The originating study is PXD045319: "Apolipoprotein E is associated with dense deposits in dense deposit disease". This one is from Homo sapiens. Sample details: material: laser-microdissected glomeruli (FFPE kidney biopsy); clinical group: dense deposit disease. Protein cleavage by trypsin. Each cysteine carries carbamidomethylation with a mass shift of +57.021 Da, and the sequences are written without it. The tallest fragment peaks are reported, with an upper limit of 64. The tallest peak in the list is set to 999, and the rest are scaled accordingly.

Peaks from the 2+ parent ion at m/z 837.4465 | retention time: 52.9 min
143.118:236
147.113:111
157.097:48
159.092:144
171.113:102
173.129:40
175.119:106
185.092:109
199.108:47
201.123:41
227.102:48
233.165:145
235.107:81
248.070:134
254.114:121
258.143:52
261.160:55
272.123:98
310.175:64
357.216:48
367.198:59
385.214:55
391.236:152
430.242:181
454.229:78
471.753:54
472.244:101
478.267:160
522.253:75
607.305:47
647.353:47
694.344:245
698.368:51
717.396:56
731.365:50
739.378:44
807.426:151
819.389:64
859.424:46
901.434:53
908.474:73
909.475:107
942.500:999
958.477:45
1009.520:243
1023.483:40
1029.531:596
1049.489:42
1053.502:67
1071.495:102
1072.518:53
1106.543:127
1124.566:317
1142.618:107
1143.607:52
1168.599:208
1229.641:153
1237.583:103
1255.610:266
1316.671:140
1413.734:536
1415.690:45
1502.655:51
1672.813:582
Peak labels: y1 (175.119), y4 (430.242), y9 (942.500), y9²⁺ (471.753), y10 (1029.531), y11 (1142.618), y12 (1229.641), y13 (1316.671), y14 (1413.734), b2 (261.160), y14-H2O²⁺ (698.368), a2 (233.165), PSS-H2O internal (254.114), PSS internal (272.123), PSSLS internal (472.244)
Putative IDs:
1. FLPSSLSPQSSLPASR (confident, 99%)
PTMs: none
Molecular formula: C74H120N20O24
Calculated monoisotopic mass: 1672.8784 Da
Mass error: +0.0 ppm
Matched intensity: 40%
Protein match: PDZ and LIM domain protein 2 (PDLIM2, Q96JY6)
Position in protein: 260-275
Protein's organism: Homo sapiens
Observed mass: 1672.878 Da
Cleavage: one end was not made by the enzyme